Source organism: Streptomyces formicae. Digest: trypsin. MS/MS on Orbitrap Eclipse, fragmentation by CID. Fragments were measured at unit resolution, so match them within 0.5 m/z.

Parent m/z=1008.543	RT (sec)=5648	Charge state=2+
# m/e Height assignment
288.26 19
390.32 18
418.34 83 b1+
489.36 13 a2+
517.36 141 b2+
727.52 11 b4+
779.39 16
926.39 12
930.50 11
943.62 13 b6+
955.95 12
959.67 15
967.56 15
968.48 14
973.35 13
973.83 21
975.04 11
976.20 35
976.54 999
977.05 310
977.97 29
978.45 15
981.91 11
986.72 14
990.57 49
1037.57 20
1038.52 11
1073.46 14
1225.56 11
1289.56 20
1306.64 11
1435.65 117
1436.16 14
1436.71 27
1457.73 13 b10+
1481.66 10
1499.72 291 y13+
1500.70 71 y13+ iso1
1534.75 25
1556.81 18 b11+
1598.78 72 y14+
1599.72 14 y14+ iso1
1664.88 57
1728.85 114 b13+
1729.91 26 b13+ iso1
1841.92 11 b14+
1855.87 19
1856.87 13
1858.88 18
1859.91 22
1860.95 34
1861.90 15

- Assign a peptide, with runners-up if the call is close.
  1. (tmtpro)-LVPLSEM(ox)FGYVGDLR | 0.99